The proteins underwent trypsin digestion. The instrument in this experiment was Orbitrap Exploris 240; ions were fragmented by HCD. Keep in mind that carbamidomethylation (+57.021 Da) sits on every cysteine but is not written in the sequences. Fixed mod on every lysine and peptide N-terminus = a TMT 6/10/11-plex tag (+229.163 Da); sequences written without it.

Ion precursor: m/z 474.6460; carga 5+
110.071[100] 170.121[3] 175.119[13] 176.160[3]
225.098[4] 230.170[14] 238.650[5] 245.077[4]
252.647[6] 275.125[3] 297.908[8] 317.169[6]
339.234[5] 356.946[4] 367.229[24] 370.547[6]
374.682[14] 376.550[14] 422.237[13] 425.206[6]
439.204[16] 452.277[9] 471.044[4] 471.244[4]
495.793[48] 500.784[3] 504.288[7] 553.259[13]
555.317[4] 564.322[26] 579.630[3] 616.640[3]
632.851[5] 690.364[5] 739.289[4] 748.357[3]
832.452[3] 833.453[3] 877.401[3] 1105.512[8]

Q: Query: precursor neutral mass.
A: 2368.194 Da, found by subtracting 1.00728 from the m/z and multiplying the difference by 5.

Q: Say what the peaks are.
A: y1 +R (175.12), y5 2+ (452.28), y6 2+ +S (495.79), y7 2+ +H (564.32), y7 3+ (376.55), y8 2+ +H (632.85), y8 3+ (422.24), y9 2+ +D (690.36), y12 3+ +DEI (579.63), b1 +H (367.23), b2 +H (504.29), b2 2+ (252.65), b3 2+ +E (317.17), b4 +D (748.36), b4 2+ (374.68), b5 +E (877.40), b5 2+ (439.20), b7 +ID (1105.51), b7 2+ (553.26), y7-H2O 2+ (555.32), a1 (339.23), prec-H2O 5+ (471.04), prec-NH3 5+ (471.24), internal HS (225.10), internal ED (245.08), internal HH (275.13), imm H (110.07), whole tag (230.17)

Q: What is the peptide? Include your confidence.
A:
* HHEDEIDHHSKEIER | 0.99

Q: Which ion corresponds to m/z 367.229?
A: The annotation at m/z 367.229 is b1, which stands for the first residue (H), charge 1+.